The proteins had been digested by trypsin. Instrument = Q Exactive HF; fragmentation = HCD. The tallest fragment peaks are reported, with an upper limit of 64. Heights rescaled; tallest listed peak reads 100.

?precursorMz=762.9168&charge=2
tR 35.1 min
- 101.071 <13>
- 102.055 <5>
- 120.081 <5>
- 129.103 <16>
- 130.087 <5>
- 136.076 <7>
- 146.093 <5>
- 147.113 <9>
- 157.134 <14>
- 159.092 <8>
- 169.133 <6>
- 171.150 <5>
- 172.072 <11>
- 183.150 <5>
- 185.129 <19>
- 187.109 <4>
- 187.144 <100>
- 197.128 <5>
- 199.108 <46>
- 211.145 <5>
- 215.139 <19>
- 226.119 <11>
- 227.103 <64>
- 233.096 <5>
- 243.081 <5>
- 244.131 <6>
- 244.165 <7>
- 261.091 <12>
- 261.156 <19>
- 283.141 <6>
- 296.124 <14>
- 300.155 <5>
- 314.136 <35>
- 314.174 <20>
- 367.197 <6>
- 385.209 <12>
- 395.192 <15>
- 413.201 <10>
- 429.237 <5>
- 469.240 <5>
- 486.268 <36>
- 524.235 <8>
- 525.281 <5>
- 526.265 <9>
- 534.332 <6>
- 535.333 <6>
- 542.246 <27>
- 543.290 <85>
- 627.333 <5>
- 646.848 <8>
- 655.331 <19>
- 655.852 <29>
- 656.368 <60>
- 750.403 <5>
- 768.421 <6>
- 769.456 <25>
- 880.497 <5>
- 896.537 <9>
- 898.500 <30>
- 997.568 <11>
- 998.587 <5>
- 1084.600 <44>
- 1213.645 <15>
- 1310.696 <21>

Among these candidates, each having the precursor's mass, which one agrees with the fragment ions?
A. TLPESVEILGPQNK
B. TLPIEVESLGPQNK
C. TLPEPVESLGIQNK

TLPESVEILGPQNK, labeled A. The matched b and y ions number 14 for A, 9 for B and 7 for C.

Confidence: 0.99
Annotation: 101.071 immonium Q; 102.055 immonium E; 129.103 y1-H2O; 130.087 y1-NH3; 147.113 y1; 183.150 int LP-CO; 187.109 int SV; 187.144 a2; 197.128 b2-H2O; 199.108 int PE-CO; 211.145 int LP; 215.139 b2; 226.119 int PQ; 227.103 int PE; 244.131 y2-NH3; 261.156 y2; 283.141 int GPQ; 296.124 int PES-H2O; 314.136 int PES; 413.201 int PESV; 429.237 int SVEI; 469.240 y4-NH3; 486.268 y4; 526.265 y5-NH3; 542.246 int PESVE; 543.290 y5; 627.333 b6; 646.848 y12-H2O²⁺; 655.331 int PESVEI; 655.852 y12²⁺; 656.368 y6; 769.456 y7; 880.497 y8-H2O; 898.500 y8; 997.568 y9; 1084.600 y10; 1213.645 y11; 1310.696 y12